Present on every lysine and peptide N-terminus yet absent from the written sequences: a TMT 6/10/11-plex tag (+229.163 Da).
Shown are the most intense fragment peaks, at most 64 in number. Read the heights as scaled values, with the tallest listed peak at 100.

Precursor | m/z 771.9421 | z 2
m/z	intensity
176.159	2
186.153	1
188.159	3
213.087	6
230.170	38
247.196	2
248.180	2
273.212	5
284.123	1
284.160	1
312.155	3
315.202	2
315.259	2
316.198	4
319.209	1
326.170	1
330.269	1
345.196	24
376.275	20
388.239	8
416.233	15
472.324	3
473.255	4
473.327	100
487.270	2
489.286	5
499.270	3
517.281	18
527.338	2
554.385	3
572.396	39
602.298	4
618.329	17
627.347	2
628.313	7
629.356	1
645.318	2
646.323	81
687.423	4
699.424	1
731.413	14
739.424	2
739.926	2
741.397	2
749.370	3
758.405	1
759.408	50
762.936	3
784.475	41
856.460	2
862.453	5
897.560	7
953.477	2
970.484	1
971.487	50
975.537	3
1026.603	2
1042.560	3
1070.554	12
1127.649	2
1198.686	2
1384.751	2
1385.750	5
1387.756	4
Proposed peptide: DATELPDVPK
ID confidence: very strong, 99%
Calculated mass: 1541.8707 Da
Error: -0.7 ppm
Explained intensity: 88%
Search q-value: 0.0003
Observed mass: 1541.870 Da
Order not fixed by the main ion series: none
Fragment annotation:
internal PD	213.087
tag ion	230.170
internal PDV	312.155
internal LPD	326.170
b1	345.196
y1	376.275
a2	388.239
b2	416.233
y2	473.327
a3	489.286
b3-H2O	499.270
b3	517.281
y3-H2O	554.385
y3	572.396
a4	618.329
b4-H2O	628.313
b4	646.323
y4	687.423
a5	731.413
b5-H2O	741.397
b5	759.408
precursor-H2O++	762.936
y5	784.475
b6	856.460
y6	897.560
b7-H2O	953.477
b7	971.487
y7	1026.603
a8	1042.560
b8	1070.554
y8	1127.649
y9	1198.686

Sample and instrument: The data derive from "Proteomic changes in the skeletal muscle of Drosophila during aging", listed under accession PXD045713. Source organism: Drosophila melanogaster. Recorded for this sample: run type: fraction series; strain: w1118; material: thorax (skeletal muscle), male; mixed conditions: age 1 week and 8 weeks; fraction: 4. Digestion protease: trypsin. Spectra were acquired by HCD fragmentation; the instrument was Orbitrap Fusion.